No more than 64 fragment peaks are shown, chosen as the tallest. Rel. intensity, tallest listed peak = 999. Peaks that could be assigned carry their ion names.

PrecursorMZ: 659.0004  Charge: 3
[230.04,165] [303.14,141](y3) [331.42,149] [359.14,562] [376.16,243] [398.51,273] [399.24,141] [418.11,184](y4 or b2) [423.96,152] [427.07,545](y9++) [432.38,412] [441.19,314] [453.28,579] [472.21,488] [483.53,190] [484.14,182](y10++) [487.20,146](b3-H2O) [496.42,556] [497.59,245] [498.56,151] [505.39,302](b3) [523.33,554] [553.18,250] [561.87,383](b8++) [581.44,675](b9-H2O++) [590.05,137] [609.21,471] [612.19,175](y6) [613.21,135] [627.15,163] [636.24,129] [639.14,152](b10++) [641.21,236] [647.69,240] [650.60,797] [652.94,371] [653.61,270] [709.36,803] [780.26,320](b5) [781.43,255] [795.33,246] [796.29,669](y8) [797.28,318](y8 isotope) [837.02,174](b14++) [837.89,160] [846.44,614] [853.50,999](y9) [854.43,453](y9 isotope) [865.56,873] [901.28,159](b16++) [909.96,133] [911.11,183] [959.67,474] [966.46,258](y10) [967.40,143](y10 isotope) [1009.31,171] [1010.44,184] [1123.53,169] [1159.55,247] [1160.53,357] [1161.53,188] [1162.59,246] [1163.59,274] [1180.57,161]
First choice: (tmt)-STSFQTQLGPSGHDAGR (99%)
Molecular formula: C80[13C]4H132N25[15N]O29
Error: +1.8 ppm
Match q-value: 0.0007
Neutral mass: 1973.979 Da
Order taken from the database: S1-S3, F4-Q5, T6-Q7, G12-D14, A15-G16

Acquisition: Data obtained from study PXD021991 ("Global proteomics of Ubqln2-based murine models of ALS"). Species in the dataset: Homo sapiens and Mus musculus. Protein cleavage by trypsin. The method of fragmentation was CID. Fragment masses are of low resolution, good to about 0.5 m/z.